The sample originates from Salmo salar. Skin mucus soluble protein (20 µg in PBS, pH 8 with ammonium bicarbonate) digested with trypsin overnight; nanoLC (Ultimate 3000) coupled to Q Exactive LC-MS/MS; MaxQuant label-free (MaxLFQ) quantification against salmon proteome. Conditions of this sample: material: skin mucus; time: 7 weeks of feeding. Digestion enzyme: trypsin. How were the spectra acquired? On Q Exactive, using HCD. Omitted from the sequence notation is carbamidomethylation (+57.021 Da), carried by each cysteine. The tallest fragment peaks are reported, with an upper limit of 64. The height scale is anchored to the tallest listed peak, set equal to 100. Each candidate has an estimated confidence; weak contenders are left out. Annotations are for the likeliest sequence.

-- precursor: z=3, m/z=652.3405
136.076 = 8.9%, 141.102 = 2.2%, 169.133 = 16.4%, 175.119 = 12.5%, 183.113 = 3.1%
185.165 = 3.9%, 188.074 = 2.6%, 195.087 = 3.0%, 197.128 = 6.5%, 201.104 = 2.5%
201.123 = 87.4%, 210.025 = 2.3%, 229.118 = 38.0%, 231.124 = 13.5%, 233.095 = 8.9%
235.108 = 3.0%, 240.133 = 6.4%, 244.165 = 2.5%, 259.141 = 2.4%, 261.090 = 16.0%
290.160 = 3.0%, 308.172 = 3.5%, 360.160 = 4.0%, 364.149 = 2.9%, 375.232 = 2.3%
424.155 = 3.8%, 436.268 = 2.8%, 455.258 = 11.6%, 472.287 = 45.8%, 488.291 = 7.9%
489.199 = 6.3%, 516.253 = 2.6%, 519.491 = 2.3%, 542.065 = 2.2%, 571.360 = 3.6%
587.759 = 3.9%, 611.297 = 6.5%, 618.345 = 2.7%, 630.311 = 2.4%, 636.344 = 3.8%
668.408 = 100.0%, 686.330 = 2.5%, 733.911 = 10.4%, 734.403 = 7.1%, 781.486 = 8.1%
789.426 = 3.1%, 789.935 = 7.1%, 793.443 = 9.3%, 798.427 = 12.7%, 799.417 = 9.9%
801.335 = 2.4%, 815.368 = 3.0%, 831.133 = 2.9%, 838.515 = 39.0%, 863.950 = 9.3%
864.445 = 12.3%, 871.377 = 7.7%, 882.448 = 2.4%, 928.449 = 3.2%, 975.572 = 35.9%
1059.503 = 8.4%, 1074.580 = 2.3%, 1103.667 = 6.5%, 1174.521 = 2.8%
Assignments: 175.119 -> y1 +R, 375.232 -> y3 +VT, 472.287 -> y4 +P, 571.360 -> y5 +V, 668.408 -> y6 +P, 781.486 -> y7 +I, 838.515 -> y8 +G, 975.572 -> y9 +H, 488.291 -> y9(2+), 1103.667 -> y10 +K, 733.911 -> y13(2+) +YAE, 798.427 -> y14(2+) +E, 863.950 -> y15(2+) +M, 229.118 -> b2 +DL, 360.160 -> b3 +M, 489.199 -> b4 +E, 1174.521 -> b10, 587.759 -> b10(2+), 259.141 -> y2-NH3, 455.258 -> y4-NH3, 789.426 -> y14-H2O(2+), 201.123 -> a2, 169.133 -> internal-PV-CO, 195.087 -> internal-HG, 197.128 -> internal-PV, 233.095 -> internal-ME-CO, 235.108 -> internal-YA, 261.090 -> internal-ME, 308.172 -> internal-HGI, 364.149 -> internal-EYA, 424.155 -> internal-MEY, 436.268 -> internal-KHGI, 136.076 -> imm. Y, 864.445 -> y15(2+)+i
Assignment: DLMEYAEKHGIPVPVTR, 0.99
Formula: C87H139N23O26S | Theoretical neutral mass: 1953.9982 Da | Share of listed intensity explained: 80% | Bond coverage: 12 of 16 | Source protein: Argininosuccinate synthase (ASSY, B5XAP9) | Protein positions: 158-174 | Taxon: Salmo salar | Order not fixed by the main ion series: D1-L2, Y5-E7, V15-T16